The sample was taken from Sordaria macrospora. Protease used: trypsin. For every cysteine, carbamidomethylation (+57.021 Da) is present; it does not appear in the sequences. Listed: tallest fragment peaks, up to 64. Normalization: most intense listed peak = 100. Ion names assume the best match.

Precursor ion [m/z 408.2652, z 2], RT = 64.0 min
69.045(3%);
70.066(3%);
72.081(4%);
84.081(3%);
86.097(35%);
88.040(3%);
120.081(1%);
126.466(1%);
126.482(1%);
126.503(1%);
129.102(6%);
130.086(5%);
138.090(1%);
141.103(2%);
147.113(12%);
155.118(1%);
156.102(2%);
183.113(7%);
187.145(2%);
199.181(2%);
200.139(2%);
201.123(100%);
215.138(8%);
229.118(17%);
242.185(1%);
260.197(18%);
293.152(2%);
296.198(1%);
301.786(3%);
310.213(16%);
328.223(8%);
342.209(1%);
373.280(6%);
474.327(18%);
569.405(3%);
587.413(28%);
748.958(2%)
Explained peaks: y1 +K (147.113), y2 +I (260.197), y3 +I (373.280), y4 +T (474.327), y5 +L (587.413), b2 +DL (229.118), y1-H2O (129.102), y1-NH3 (130.086), y2-H2O (242.185), y5-H2O (569.405), a1 (88.040), a2 (201.123), int. LT-CO (187.145), int. LT (215.138), int. LLT-H2O (310.213), int. LLT (328.223), K-NH3 immonium (84.081), L/I immonium (86.097)
Top hit: DLLTIIK, 99%
PTMs: none
Error: -0.7 ppm
Explained intensity: 88%
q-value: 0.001
Species: Sordaria macrospora
Observed mass: 814.516 Da